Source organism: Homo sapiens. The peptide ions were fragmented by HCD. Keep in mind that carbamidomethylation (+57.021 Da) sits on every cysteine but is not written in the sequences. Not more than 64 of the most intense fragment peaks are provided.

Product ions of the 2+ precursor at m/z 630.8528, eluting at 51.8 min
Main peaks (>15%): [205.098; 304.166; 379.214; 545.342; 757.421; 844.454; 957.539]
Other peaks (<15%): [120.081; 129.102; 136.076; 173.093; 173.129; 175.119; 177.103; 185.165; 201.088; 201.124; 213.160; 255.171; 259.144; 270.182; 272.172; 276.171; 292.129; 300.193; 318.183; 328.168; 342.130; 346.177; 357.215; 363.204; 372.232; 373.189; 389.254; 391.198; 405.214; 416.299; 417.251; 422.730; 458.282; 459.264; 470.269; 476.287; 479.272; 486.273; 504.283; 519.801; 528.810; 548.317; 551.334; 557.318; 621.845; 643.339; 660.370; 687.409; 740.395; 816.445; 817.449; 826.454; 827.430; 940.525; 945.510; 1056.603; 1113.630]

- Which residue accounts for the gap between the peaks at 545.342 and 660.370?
  Gap 115.028: aspartate (D), residue mass 115.027.

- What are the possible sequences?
  1. FGVLSPDELKR, 0.99

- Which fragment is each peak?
  120.081 -> imm F, 173.129 -> int. LS-CO, 175.119 -> y1, 177.103 -> a2, 185.165 -> int. VL-CO, 201.124 -> int. LS, 205.098 -> b2, 213.160 -> int. VL, 270.182 -> int. GVL, 276.171 -> a3, 300.193 -> int. VLS, 304.166 -> b3, 342.130 -> int. PDE, 357.215 -> int. GVLS, 379.214 -> y6^2+, 389.254 -> a4, 416.299 -> y3, 417.251 -> b4, 422.730 -> y7^2+, 470.269 -> y8-H2O^2+, 476.287 -> a5, 479.272 -> y8^2+, 486.273 -> b5-H2O, 504.283 -> b5, 519.801 -> y9-H2O^2+, 528.810 -> y9^2+, 545.342 -> y4, 548.317 -> y10-H2O^2+, 557.318 -> y10^2+, 621.845 -> parent-H2O^2+, 643.339 -> y5-NH3, 660.370 -> y5, 740.395 -> y6-NH3, 757.421 -> y6, 827.430 -> y7-NH3, 844.454 -> y7, 957.539 -> y8, 1056.603 -> y9, 1113.630 -> y10

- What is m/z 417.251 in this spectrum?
  m/z: 417.251 | Ion: b4 | Description: the first 4 residues (FGVL), charge 1+

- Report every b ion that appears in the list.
  b2, b3, b4 and b5.